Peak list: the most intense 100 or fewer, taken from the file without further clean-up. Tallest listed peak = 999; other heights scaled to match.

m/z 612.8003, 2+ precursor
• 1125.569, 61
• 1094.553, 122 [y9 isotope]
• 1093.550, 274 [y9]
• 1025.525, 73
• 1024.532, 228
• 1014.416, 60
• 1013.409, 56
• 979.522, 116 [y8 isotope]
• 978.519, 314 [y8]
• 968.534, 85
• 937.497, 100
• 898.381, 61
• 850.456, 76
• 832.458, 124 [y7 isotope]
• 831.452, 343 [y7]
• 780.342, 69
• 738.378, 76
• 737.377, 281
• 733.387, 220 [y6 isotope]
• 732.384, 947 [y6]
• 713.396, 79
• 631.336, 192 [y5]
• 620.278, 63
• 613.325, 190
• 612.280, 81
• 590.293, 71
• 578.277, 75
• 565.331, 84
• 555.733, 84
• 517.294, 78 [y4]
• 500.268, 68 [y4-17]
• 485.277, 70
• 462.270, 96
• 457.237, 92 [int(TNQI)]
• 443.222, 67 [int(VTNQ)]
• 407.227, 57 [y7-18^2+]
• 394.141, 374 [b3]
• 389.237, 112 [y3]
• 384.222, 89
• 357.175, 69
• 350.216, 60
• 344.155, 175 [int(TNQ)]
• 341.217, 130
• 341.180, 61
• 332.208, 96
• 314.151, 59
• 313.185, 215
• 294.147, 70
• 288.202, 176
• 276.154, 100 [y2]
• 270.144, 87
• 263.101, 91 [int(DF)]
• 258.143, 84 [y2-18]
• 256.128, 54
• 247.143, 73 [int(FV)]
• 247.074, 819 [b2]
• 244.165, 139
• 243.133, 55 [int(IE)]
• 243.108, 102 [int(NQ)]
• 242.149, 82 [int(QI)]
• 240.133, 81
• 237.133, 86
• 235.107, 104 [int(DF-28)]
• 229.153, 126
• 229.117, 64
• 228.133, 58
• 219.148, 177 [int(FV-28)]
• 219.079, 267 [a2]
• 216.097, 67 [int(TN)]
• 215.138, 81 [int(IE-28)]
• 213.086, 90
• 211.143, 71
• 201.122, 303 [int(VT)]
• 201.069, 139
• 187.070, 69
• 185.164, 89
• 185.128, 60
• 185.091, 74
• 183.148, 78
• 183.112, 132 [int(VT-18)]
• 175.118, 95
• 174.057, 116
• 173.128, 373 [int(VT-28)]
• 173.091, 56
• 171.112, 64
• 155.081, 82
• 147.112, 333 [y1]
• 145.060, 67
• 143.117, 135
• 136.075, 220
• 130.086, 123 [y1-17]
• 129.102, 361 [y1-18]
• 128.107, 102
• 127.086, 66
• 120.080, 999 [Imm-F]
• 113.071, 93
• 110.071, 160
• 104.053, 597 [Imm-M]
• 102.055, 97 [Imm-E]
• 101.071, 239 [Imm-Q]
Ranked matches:
1. MDFVTNQIEK | 99%
Mods: none; Backbone bonds with an ion: 9 of 9; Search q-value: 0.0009; Protein: Prefoldin subunit 5-like isoform X1 (LOC116289090, A0A6P8HGW3); Neutral mass: 1223.586 Da; Residues whose order the peaks leave open: none

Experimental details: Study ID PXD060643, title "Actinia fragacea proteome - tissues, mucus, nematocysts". This one is from Actinia fragacea. Sample details: extract: SDT buffer protein extract, trypsin digest. Proteolysis: trypsin. Spectra from Q Exactive HF.